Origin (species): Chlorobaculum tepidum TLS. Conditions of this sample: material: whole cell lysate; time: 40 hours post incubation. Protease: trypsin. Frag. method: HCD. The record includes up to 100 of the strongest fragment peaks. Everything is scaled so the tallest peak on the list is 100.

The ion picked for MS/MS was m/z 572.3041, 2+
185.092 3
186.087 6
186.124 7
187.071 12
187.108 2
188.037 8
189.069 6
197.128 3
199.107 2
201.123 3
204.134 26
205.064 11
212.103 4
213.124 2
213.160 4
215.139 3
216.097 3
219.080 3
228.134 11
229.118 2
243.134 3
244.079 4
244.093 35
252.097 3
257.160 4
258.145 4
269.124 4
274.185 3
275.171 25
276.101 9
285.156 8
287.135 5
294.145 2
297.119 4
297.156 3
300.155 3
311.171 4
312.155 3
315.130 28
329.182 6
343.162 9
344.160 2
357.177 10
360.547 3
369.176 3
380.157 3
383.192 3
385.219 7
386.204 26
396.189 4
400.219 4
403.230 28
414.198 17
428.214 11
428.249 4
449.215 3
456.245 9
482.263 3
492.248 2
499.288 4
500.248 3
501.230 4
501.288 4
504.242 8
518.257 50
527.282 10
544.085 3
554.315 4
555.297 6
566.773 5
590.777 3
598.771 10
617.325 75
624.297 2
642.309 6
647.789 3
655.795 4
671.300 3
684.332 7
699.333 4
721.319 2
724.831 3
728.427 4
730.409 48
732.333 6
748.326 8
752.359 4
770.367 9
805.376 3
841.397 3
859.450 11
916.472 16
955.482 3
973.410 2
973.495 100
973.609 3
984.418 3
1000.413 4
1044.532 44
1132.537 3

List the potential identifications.
VAGGEIVDQAGK - near certain, 99%

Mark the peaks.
{"186.09": "internal AGG", "186.12": "y2-H2O", "187.07": "internal GE", "187.11": "y2-NH3", "204.13": "y2", "213.16": "internal IV", "215.14": "internal EI-CO", "216.10": "internal DQ-CO", "228.13": "b3", "243.13": "internal EI", "244.09": "internal DQ", "257.16": "y3-H2O", "258.15": "y3-NH3", "275.17": "y3", "285.16": "b4", "300.16": "internal GEI", "315.13": "internal DQA", "343.16": "internal VDQ", "357.18": "internal GGEI", "385.22": "y4-H2O", "386.20": "y4-NH3", "396.19": "b5-H2O", "403.23": "y4", "414.20": "b5", "456.25": "internal IVDQ", "499.29": "a6", "500.25": "y5-H2O", "501.23": "y5-NH3", "518.26": "y5", "527.28": "b6", "617.33": "y6", "730.41": "y7", "859.45": "y8", "916.47": "y9", "955.48": "y10-H2O", "973.50": "y10", "1044.53": "y11"}
Likely interfering peptide: GM(+15.99)AMNPVDHPM(+15.99)GGGEGK (3+), giving b2 205.06, b3 276.10, y6 504.24, y8 748.33, y10 1000.41